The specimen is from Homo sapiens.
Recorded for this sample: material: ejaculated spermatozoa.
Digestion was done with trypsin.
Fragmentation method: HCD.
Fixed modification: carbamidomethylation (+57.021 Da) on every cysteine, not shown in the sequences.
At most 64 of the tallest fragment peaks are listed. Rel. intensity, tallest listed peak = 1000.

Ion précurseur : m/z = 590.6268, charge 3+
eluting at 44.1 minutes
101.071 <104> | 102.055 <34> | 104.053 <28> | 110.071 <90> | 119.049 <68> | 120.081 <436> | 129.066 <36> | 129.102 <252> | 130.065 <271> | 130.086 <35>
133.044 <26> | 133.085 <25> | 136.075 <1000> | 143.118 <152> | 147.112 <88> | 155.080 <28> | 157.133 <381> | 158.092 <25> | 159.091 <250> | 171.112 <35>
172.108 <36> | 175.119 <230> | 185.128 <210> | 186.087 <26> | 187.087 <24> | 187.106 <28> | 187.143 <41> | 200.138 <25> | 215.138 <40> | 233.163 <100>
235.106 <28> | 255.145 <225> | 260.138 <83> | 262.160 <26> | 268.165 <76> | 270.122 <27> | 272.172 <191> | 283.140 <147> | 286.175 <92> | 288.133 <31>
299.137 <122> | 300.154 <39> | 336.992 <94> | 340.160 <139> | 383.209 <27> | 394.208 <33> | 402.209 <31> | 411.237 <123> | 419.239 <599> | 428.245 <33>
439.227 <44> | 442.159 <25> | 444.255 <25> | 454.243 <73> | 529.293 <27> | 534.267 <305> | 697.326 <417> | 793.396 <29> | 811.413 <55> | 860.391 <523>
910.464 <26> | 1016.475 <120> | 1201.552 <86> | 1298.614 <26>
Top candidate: ALTWPGQGVYYDFPR
Est. probability: 99%
Modifications: none
Bonds covered: 12 of 14
Taxon: Homo sapiens
Neutral mass: 1768.859 Da
Order not shown by the fragments: A1-L2, G6-Q7
Peak assignments:
101.071 <104> imm(Q) | 102.055 <34> ? | 104.053 <28> ? | 110.071 <90> ? | 119.049 <68> ? | 120.081 <436> imm(F) | 129.066 <36> ? | 129.102 <252> ? | 130.065 <271> ? | 130.086 <35> ?
133.044 <26> ? | 133.085 <25> ? | 136.075 <1000> imm(Y) | 143.118 <152> ? | 147.112 <88> ? | 155.080 <28> int. PG | 157.133 <381> a2 | 158.092 <25> y1-17 | 159.091 <250> imm(W) | 171.112 <35> ?
172.108 <36> ? | 175.119 <230> y1 | 185.128 <210> b2 | 186.087 <26> int. GQ | 187.087 <24> ? | 187.106 <28> ? | 187.143 <41> int. LT-28 | 200.138 <25> ? | 215.138 <40> int. LT | 233.163 <100> ?
235.106 <28> ? | 255.145 <225> y2-17 | 260.138 <83> int. TW-28 | 262.160 <26> ? | 268.165 <76> b3-18 | 270.122 <27> int. TW-18 | 272.172 <191> y2 | 283.140 <147> int. PGQ | 286.175 <92> b3 | 288.133 <31> int. TW
299.137 <122> ? | 300.154 <39> ? | 336.992 <94> ? | 340.160 <139> y5-18^2 | 383.209 <27> ? | 394.208 <33> ? | 402.209 <31> y3-17 | 411.237 <123> ? | 419.239 <599> y3 | 428.245 <33> ?
439.227 <44> int. PGQGV | 442.159 <25> int. YYD | 444.255 <25> ? | 454.243 <73> b4-18 | 529.293 <27> ? | 534.267 <305> y4 | 697.326 <417> y5 | 793.396 <29> b8-18 | 811.413 <55> b8 | 860.391 <523> y6
910.464 <26> b9 | 1016.475 <120> y8 | 1201.552 <86> y10 | 1298.614 <26> y11